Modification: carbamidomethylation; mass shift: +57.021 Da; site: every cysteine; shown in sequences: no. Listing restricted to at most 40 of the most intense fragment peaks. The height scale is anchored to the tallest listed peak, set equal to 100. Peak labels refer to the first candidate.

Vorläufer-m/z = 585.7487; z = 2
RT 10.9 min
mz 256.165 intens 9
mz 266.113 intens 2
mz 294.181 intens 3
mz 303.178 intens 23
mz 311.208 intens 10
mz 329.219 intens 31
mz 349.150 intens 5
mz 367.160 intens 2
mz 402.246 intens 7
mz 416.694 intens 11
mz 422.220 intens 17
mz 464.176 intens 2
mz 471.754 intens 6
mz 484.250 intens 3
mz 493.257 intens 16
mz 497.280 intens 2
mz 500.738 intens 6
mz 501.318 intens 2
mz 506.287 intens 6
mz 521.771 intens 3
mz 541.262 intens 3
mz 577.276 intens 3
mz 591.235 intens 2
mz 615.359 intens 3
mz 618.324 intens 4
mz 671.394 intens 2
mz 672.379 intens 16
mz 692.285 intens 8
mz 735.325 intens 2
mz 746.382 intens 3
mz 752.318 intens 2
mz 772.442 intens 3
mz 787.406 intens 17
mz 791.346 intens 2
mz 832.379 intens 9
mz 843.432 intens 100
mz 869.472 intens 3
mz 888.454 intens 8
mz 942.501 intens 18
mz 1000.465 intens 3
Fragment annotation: y5 = 591.235; y6 = 692.285; y7 = 791.346
Proposed sequence: ESYVTDEDGR
P(correct): 90%
Calculated mass: 1169.4837 Da
Measured neutral mass: 1169.483 Da
Order not shown by the fragments: E1-Y3, D6-R10
Likely interfering peptide: TKVPQSLDQR (2+), giving y2 = 303.178; b3 = 329.219; y5 = 618.324; y6 = 746.382; y7 = 843.432; b8 = 869.472; y8 = 942.501

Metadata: Sample organism: Myxococcus xanthus DK 1622. The peptides come from proteins digested with trypsin. Run on Orbitrap Exploris 480, fragmented with HCD.